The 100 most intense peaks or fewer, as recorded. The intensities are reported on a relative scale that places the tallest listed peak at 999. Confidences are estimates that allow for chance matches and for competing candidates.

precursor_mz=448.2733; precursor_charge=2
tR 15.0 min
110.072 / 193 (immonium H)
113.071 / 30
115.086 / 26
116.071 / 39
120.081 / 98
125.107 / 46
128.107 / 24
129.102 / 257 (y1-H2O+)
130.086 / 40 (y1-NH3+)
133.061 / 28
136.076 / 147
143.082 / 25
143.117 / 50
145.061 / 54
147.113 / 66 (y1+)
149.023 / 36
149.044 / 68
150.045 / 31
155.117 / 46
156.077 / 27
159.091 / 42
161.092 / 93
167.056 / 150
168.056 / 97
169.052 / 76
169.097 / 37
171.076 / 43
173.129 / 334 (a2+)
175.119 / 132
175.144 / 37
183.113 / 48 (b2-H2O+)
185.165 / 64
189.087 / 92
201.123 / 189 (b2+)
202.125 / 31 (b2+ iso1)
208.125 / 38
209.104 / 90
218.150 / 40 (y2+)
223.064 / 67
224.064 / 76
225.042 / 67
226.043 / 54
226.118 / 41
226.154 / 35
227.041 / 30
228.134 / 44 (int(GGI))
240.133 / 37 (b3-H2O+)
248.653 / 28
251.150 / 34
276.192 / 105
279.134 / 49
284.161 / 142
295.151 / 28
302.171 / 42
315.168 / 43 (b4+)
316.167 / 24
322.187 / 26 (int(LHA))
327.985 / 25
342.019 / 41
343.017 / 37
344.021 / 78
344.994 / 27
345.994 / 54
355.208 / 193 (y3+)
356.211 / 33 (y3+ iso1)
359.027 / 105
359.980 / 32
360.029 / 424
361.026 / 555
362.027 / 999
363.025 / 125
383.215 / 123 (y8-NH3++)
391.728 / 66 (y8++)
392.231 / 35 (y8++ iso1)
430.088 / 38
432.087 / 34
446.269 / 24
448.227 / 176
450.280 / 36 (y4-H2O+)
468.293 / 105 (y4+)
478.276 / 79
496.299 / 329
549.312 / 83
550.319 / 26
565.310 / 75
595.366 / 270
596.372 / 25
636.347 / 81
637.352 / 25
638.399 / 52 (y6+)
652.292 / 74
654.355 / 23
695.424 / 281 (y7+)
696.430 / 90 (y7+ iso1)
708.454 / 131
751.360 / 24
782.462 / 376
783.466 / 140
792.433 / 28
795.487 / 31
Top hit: LSGGILHAK, confident, 99%
Molecular formula: C40H70N12O11
Monoisotopic mass: 894.5287 Da
Explained intensity: 25%
Backbone bonds with an ion: 8 of 8
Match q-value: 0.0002
Neutral mass: 894.532 Da

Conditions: The proteins had been digested by trypsin. The mass spectrometer used was Q Exactive, with HCD as the fragmentation method.